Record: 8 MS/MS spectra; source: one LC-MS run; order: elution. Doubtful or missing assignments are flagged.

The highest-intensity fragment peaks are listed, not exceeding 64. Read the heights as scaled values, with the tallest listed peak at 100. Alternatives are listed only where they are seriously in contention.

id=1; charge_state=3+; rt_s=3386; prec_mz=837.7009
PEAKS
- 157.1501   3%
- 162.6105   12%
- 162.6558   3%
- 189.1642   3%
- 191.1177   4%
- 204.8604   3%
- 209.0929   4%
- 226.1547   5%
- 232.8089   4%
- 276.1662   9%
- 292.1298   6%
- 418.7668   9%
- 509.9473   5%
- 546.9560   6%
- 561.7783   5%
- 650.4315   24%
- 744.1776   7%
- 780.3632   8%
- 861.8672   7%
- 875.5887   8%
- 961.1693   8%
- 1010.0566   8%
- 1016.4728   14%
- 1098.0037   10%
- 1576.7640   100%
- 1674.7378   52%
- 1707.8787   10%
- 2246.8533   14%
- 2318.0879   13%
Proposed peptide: no reliable match

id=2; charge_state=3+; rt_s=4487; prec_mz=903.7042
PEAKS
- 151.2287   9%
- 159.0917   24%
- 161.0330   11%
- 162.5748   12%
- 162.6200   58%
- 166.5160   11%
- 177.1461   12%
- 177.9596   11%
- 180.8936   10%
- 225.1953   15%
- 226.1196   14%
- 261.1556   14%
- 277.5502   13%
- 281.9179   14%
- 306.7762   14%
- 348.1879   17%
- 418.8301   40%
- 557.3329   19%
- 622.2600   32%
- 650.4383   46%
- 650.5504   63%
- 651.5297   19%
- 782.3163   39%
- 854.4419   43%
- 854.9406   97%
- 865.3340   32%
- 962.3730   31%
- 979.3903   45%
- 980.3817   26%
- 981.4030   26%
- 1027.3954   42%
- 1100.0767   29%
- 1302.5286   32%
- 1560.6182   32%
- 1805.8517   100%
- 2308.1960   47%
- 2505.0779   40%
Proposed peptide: unassigned

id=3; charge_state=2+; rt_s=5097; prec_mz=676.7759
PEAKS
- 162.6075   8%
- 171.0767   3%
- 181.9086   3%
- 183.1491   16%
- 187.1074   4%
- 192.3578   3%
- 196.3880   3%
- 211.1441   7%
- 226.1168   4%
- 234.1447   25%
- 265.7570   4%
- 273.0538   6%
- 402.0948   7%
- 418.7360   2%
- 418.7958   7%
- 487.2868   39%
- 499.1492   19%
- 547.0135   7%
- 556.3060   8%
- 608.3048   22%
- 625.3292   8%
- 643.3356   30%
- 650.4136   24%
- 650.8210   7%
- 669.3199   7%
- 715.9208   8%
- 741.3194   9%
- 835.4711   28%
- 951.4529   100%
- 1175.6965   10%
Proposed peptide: none found

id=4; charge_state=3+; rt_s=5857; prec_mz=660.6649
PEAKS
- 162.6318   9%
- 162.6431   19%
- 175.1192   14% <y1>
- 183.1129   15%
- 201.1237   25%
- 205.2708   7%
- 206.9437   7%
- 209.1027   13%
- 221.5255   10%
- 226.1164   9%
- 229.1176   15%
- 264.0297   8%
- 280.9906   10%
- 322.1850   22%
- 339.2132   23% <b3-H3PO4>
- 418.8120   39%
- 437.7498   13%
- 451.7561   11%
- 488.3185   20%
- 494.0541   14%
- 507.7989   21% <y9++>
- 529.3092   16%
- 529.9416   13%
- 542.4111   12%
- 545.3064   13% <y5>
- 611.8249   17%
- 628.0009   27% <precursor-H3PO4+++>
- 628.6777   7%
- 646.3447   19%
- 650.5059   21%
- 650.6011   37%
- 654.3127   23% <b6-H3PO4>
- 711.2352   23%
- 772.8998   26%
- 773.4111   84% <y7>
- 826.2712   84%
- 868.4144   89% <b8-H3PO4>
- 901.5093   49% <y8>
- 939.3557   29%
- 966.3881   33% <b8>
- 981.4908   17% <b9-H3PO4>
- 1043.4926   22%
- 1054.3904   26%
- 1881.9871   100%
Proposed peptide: RVT(+79.97)ADEVDIKDLEAAVR
How sure: 0.90
Lower-ranked matches: -
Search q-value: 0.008
Order not shown by the fragments: R1-D8, D11-L12, E13-V16

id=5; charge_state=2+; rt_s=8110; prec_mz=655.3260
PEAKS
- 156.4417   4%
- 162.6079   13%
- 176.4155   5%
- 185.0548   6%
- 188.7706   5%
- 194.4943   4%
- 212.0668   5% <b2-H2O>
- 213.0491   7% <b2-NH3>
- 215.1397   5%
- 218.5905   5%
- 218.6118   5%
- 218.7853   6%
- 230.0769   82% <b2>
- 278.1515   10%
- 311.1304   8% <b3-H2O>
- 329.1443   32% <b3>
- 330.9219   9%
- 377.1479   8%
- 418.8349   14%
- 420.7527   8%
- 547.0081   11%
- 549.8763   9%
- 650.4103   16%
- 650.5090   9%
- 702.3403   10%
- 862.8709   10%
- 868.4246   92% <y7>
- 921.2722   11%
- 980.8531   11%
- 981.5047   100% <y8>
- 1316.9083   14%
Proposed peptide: DNVLNEVNQHK
How sure: 0.55
Lower-ranked matches: -

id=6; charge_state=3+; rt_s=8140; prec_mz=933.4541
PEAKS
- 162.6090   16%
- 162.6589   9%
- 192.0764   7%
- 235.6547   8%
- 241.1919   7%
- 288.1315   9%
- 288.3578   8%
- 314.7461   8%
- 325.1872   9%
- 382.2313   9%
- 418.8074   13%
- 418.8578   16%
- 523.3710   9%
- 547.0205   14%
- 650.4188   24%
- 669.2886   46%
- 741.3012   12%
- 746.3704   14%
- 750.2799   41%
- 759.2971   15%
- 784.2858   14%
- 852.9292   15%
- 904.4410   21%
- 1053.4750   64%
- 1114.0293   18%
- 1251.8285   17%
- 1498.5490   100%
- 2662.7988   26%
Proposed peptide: unassigned

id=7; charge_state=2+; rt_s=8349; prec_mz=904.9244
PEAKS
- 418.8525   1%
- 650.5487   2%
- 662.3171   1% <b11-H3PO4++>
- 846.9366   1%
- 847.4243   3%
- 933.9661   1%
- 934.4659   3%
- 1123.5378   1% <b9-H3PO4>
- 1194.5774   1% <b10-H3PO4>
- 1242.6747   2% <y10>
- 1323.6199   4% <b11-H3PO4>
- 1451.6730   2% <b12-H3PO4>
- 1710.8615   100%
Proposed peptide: (+42.01)-S(+79.97)ELDQLRQEAEQLK
How sure: 0.90
Lower-ranked matches: -
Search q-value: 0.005
Order not shown by the fragments: S1-D4, Q5-K14

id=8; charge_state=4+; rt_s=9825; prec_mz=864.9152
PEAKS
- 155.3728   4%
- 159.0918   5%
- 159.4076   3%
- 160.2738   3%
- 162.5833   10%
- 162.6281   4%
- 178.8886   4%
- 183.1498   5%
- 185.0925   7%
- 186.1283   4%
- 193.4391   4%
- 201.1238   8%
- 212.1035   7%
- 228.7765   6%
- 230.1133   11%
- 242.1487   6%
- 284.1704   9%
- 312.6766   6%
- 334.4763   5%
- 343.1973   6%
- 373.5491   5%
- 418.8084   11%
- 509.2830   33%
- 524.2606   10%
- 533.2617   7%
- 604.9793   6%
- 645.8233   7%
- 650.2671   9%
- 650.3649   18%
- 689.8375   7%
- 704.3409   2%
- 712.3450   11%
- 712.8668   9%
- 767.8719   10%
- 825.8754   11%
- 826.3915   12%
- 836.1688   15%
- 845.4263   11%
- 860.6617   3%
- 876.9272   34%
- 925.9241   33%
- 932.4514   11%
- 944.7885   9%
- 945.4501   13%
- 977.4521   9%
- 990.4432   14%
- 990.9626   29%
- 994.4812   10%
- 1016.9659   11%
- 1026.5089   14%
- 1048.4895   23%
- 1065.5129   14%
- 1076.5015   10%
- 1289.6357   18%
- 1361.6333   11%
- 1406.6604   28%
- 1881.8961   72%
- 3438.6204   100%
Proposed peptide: unidentified

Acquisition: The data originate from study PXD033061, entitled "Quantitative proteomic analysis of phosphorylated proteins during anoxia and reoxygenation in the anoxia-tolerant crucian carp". Material from Carassius carassius was analysed. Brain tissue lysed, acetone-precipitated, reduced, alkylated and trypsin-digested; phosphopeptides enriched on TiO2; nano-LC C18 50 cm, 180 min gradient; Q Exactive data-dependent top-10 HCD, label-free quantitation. The protein sample was treated with trypsin for digestion. Recorded on Q Exactive.